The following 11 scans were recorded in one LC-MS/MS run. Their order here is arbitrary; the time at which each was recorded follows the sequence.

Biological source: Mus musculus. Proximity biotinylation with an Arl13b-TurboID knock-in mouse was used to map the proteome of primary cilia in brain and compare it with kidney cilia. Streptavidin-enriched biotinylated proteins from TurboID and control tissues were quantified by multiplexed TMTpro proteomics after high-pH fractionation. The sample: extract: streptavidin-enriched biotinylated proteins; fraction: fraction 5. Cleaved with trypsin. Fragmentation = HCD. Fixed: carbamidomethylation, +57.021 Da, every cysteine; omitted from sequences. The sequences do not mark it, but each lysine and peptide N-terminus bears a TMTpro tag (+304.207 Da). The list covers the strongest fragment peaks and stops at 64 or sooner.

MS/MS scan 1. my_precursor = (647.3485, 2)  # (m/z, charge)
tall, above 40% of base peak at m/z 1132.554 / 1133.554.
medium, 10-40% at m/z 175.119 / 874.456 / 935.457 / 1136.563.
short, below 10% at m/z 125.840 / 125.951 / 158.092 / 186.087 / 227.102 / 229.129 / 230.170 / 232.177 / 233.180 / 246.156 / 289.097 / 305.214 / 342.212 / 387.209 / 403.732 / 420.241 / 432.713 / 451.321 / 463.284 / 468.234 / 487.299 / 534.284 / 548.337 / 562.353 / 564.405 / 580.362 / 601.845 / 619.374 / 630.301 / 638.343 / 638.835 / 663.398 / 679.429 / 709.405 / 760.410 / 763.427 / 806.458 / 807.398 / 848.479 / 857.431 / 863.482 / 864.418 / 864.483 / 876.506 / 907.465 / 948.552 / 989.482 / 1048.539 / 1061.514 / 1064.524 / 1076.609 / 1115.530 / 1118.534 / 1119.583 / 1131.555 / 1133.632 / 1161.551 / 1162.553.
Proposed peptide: DNICGALAR
Confidence in the match: almost certain, 99%
What each peak is: y1-NH3+ (158.092), y1+ (175.119), y2-NH3+ (229.129), y2+ (246.156), internal-CGA (289.097), intact tag (305.214), y3-NH3+ (342.212), b1+ (420.241), y5+ (487.299), b2+ (534.284), a3+ (619.374), y6-NH3+ (630.301), prec-H2O++ (638.343), prec-NH3++ (638.835), y7+ (760.410), b4+ (807.398), y8-NH3+ (857.431), b5+ (864.418), y8+ (874.456), a6+ (907.465), b6+ (935.457), b7+ (1048.539), b8+ (1119.583)
tR = 30.4 min

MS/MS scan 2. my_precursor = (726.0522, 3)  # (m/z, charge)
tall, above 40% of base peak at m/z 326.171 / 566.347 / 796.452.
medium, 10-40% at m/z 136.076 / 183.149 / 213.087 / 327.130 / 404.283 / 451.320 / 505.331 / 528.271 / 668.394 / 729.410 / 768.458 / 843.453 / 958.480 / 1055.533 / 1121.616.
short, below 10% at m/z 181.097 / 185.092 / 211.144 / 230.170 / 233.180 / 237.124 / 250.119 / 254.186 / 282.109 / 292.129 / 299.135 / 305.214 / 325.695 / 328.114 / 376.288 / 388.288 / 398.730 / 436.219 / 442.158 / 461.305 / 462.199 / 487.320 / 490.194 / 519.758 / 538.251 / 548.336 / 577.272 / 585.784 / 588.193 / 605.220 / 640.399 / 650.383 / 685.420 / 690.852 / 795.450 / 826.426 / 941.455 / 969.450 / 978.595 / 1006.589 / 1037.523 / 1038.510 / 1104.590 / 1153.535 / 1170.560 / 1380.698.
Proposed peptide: VTYQPLDPDNYDK
Confidence in the match: almost certain, 99%
What each peak is: imm. Y (136.076), internal-PL-CO (183.149), internal-DP-CO (185.092), internal-PL (211.144), internal-DP (213.087), internal-YQ (292.129), intact tag (305.214), internal-PLD (326.171), internal-PDN (327.130), internal-DPD (328.114), a1+ (376.288), b1+ (404.283), internal-DPDN (442.158), y1+ (451.320), b2-H2O+ (487.320), internal-PDNY (490.194), b2+ (505.331), y6-NH3++ (519.758), y6++ (528.271), internal-PLDPD (538.251), y2-H2O+ (548.336), y2+ (566.347), y7-NH3++ (577.272), y7++ (585.784), internal-PDNYD (605.220), a3+ (640.399), b3-H2O+ (650.383), b3+ (668.394), y9++ (690.852), y3+ (729.410), a4+ (768.458), b4+ (796.452), y4-NH3+ (826.426), y4+ (843.453), y5-NH3+ (941.455), y5+ (958.480), a6+ (978.595), b6+ (1006.589), y6-H2O+ (1037.523), y6-NH3+ (1038.510), y6+ (1055.533), b7-NH3+ (1104.590), b7+ (1121.616), y7-NH3+ (1153.535), y7+ (1170.560), y9+ (1380.698)
tR = 62.5 min

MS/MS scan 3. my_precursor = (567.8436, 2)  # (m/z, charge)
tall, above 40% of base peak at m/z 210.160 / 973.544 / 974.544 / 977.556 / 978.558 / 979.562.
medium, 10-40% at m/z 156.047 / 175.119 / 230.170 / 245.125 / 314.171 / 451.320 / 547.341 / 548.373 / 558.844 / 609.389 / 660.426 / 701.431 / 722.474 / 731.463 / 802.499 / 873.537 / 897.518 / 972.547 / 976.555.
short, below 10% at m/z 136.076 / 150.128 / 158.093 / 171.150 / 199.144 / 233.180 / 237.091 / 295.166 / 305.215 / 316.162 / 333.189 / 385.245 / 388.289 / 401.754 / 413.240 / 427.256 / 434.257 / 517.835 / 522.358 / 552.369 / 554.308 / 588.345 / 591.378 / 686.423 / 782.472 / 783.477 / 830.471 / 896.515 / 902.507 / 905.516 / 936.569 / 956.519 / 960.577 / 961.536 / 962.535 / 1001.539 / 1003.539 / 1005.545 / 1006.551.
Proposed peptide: ELIAAASR
Confidence in the match: almost certain, 99%
What each peak is: y1-NH3+ (158.093), y1+ (175.119), y2-NH3+ (245.125), intact tag (305.215), y3-NH3+ (316.162), y3+ (333.189), b1+ (434.257), b2+ (547.341), prec-H2O++ (558.844), y6+ (588.345), b3+ (660.426), y7+ (701.431), b4+ (731.463), b5+ (802.499), b6+ (873.537), b7+ (960.577)
tR = 33.8 min

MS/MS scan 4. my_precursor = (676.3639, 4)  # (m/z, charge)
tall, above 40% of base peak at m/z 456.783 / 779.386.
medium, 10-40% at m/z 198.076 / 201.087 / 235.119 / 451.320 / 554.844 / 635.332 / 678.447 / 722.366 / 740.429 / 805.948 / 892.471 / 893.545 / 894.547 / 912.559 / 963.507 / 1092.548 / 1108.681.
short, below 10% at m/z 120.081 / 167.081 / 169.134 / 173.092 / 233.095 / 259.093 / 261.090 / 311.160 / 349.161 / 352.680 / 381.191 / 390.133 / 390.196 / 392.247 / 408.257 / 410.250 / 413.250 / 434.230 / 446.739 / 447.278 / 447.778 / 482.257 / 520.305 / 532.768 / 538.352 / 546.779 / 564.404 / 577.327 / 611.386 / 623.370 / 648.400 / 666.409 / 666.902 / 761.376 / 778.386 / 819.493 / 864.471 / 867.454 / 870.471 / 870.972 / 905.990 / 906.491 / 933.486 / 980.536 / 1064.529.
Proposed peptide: SQDSGIAEMEELPVPHNIK
Confidence in the match: almost certain, 99%
What each peak is: internal-AE-CO (173.092), internal-AE (201.087), internal-EM-CO (233.095), internal-PH (235.119), internal-EE (259.093), internal-EM (261.090), internal-PHN (349.161), internal-EME (390.133), b1+ (392.247), y4++ (408.257), y1+ (451.320), y5++ (456.783), b2+ (520.305), y7++ (554.844), y2+ (564.404), y8++ (611.386), b3+ (635.332), y9-H2O++ (666.902), y3+ (678.447), b4+ (722.366), y10++ (740.429), b5-H2O+ (761.376), b5+ (779.386), y11++ (805.948), a6+ (864.471), y12++ (870.471), y12++ M+1 (870.972), b6+ (892.471), y13++ (905.990), y13++ M+1 (906.491), y5+ (912.559), b7+ (963.507), b8+ (1092.548), y7+ (1108.681)
tR = 71.4 min

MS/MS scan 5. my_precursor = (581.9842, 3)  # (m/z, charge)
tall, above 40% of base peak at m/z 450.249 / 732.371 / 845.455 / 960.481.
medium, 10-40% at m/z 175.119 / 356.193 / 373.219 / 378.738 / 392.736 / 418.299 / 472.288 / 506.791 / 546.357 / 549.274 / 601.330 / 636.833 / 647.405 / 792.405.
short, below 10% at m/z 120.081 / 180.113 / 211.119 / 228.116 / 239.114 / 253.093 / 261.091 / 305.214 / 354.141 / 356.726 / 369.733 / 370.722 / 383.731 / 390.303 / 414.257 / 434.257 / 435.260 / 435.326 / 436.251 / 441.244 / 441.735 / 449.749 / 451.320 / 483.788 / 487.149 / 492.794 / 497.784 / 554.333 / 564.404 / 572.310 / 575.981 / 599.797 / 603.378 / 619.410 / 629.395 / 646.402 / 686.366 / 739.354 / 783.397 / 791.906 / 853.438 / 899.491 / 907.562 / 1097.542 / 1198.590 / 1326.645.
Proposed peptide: LQTHDIMEVPTR
Confidence in the match: almost certain, 99%
What each peak is: y1+ (175.119), internal-TH-CO (211.119), internal-TH (239.114), internal-HD (253.093), internal-ME (261.091), intact tag (305.214), internal-THD (354.141), y3-NH3+ (356.193), y3+ (373.219), b4-H2O++ (383.731), a1+ (390.303), b4++ (392.736), b1+ (418.299), b5-H2O++ (441.244), b5-NH3++ (441.735), b5++ (450.249), y4+ (472.288), b6-H2O++ (497.784), b6++ (506.791), b2+ (546.357), y9++ (549.274), b7++ (572.310), prec-H2O+++ (575.981), y10++ (599.797), y5+ (601.330), a3+ (619.410), b3-H2O+ (629.395), b8++ (636.833), b3+ (647.405), b9++ (686.366), y6+ (732.371), y7+ (845.455), b5+ (899.491), y8+ (960.481), y9+ (1097.542), y10+ (1198.590), y11+ (1326.645)
tR = 47.4 min

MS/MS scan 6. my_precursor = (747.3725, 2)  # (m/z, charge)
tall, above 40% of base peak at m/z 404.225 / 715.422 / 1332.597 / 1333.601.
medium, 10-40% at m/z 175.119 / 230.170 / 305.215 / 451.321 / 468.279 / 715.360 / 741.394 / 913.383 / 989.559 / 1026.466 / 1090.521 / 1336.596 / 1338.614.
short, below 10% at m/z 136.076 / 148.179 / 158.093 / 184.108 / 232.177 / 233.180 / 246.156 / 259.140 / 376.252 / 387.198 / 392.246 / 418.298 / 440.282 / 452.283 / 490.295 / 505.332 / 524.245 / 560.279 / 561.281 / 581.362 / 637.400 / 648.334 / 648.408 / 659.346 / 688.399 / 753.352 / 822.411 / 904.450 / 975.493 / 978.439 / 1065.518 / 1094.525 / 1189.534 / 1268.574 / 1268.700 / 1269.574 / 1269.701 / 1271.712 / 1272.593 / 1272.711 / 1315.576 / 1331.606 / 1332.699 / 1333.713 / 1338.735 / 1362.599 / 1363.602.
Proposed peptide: YICYADQTR
Confidence in the match: almost certain, 99%
What each peak is: imm. Y (136.076), y1-NH3+ (158.093), y1+ (175.119), y2-NH3+ (259.140), intact tag (305.215), y3-NH3+ (387.198), y3+ (404.225), a1+ (440.282), b1+ (468.279), b2+ (581.362), b3+ (741.394), y6+ (753.352), b4+ (904.450), y7+ (913.383), b5+ (975.493), y8+ (1026.466), b6+ (1090.521)
tR = 33.2 min

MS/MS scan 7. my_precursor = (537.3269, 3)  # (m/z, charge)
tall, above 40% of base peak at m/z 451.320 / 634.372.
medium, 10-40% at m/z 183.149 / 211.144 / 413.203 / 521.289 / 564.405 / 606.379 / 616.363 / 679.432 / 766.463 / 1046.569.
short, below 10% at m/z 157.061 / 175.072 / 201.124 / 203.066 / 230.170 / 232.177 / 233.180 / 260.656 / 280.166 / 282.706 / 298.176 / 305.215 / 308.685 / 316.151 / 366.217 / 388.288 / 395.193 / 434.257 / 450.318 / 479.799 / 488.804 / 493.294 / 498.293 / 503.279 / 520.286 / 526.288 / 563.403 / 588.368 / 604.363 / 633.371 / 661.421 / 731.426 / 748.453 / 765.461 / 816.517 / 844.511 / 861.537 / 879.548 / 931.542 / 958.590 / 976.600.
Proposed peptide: ESIPLSDLK
Confidence in the match: almost certain, 99%
What each peak is: internal-SD-CO (175.072), internal-IP-CO (183.149), internal-SI (201.124), internal-SD (203.066), internal-IP (211.144), internal-SIP-H2O (280.166), y2++ (282.706), internal-SIP (298.176), intact tag (305.215), internal-LSD (316.151), internal-PLSD (413.203), b1+ (434.257), y1+ (451.320), y6-H2O++ (479.799), y6++ (488.804), a2+ (493.294), b2-H2O+ (503.279), b2+ (521.289), internal-PLSDL (526.288), y2+ (564.405), a3+ (606.379), b3-H2O+ (616.363), b3+ (634.372), y3-H2O+ (661.421), y3+ (679.432), b4+ (731.426), y4-H2O+ (748.453), y4+ (766.463), a5+ (816.517), b5+ (844.511), y5-H2O+ (861.537), y5+ (879.548), b6+ (931.542), y6-H2O+ (958.590), y6+ (976.600), b7+ (1046.569)
tR = 66.1 min

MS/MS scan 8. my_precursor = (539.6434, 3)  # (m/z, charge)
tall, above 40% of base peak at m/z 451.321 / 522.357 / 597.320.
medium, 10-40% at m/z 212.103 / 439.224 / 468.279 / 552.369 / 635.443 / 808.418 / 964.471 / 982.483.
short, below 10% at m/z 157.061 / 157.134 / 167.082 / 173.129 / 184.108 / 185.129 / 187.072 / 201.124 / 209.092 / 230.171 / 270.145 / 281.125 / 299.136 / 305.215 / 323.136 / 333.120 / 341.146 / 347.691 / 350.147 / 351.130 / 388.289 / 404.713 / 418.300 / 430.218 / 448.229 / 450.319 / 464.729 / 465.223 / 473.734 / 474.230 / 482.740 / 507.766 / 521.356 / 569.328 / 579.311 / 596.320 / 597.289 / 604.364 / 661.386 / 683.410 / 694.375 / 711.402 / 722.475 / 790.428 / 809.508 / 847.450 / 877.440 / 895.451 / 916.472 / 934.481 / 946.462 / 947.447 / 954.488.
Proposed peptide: YEPNSSLAK
Confidence in the match: almost certain, 99%
What each peak is: internal-LA-CO (157.134), internal-SL-CO (173.129), internal-PN-CO (184.108), internal-LA (185.129), internal-SL (201.124), internal-PN (212.103), internal-PNS-H2O (281.125), internal-PNS (299.136), intact tag (305.215), internal-EPN-H2O (323.136), internal-EPN (341.146), y1+ (451.321), b1+ (468.279), y2+ (522.357), a2+ (569.328), b2-H2O+ (579.311), b2+ (597.320), y3+ (635.443), b3+ (694.375), y4+ (722.475), b4+ (808.418), y5+ (809.508), b5-H2O+ (877.440), b5+ (895.451), a6+ (954.488), b6-H2O+ (964.471), b6+ (982.483)
tR = 37.0 min

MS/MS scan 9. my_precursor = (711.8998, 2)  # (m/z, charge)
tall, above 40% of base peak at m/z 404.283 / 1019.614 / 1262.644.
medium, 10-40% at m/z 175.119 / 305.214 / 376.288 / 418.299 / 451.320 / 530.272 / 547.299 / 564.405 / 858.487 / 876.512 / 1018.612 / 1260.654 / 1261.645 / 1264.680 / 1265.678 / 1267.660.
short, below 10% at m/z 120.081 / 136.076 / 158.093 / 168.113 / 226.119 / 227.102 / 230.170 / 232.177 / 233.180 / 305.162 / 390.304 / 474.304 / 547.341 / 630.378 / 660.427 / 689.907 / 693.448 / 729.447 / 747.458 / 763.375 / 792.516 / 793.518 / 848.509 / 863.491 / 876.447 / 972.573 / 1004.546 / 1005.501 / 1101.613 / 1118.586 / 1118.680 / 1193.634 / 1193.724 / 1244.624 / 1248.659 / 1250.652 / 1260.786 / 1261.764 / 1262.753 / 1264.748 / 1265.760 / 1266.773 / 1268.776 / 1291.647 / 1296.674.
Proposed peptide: LELSEPQFR
Confidence in the match: almost certain, 99%
What each peak is: imm. F (120.081), y1-NH3+ (158.093), y1+ (175.119), y2-NH3+ (305.162), intact tag (305.214), a1+ (390.304), b1+ (418.299), y4-NH3+ (530.272), y4+ (547.299), b2+ (547.341), b3+ (660.427), b4-H2O+ (729.447), b4+ (747.458), y6+ (763.375), b5-H2O+ (858.487), y8+ (1005.501), b7+ (1101.613)
Likely interfering peptide: VPEVELK [z=2] - y1+ (451.320), y2+ (564.405), b3+ (630.378), y3+ (693.448), y4+ (792.516), y6+ (1018.612)
tR = 59.5 min

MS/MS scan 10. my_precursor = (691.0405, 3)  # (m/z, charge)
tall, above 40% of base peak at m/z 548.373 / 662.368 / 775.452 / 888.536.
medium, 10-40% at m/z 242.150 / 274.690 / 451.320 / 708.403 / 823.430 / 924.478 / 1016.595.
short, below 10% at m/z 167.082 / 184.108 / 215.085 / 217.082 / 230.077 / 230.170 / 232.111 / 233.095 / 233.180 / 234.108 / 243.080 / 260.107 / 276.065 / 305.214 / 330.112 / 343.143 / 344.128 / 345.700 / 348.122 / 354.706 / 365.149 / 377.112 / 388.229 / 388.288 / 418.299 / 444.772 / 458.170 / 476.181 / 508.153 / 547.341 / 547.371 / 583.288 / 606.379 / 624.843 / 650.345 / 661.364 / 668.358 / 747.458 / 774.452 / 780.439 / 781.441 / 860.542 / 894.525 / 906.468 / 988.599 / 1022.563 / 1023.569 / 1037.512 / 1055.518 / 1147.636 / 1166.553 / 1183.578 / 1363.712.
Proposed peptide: LEDIIQMTDCPK
Confidence in the match: almost certain, 99%
What each peak is: internal-MT-H2O (215.085), internal-TD (217.082), internal-QM-CO (232.111), internal-MT (233.095), internal-IQ (242.150), internal-QM (260.107), y2++ (274.690), internal-DC (276.065), intact tag (305.214), internal-MTD-H2O (330.112), internal-MTD (348.122), y3++ (354.706), internal-TDC (377.112), b1+ (418.299), y1+ (451.320), internal-QMTD (476.181), internal-MTDC (508.153), b2+ (547.341), y2+ (548.373), y7-H2O++ (583.288), b3+ (662.368), y3+ (708.403), a4+ (747.458), b4+ (775.452), y4+ (823.430), a5+ (860.542), b5+ (888.536), y5-H2O+ (906.468), y5+ (924.478), a6+ (988.599), b6+ (1016.595), y6-H2O+ (1037.512), y6+ (1055.518), b7+ (1147.636), y7-NH3+ (1166.553), y7+ (1183.578), b9+ (1363.712)
tR = 76.8 min

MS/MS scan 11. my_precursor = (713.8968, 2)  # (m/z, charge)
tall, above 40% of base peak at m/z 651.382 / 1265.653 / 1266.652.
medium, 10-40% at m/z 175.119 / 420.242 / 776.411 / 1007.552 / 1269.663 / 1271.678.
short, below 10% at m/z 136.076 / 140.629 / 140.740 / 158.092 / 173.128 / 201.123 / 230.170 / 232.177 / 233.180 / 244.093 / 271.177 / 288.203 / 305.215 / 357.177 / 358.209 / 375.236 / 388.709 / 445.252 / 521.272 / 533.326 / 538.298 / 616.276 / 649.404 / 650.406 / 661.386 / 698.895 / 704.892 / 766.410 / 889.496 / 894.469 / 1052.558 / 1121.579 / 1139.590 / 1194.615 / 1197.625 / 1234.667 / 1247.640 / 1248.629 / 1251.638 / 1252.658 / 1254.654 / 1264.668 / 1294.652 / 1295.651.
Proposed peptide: DIQDIYSIR
Confidence in the match: almost certain, 99%
What each peak is: imm. Y (136.076), y1-NH3+ (158.092), internal-SI-CO (173.128), y1+ (175.119), internal-SI (201.123), internal-QD (244.093), y2-NH3+ (271.177), y2+ (288.203), intact tag (305.215), internal-IQD (357.177), y3-NH3+ (358.209), y3+ (375.236), b1+ (420.242), y4-NH3+ (521.272), b2+ (533.326), y4+ (538.298), y5+ (651.382), b3+ (661.386), prec-H2O++ (704.892), y6+ (766.410), b4+ (776.411), b5+ (889.496), y7+ (894.469), y8+ (1007.552), b6+ (1052.558), b7-H2O+ (1121.579), b7+ (1139.590), b8-H2O+ (1234.667)
tR = 58.8 min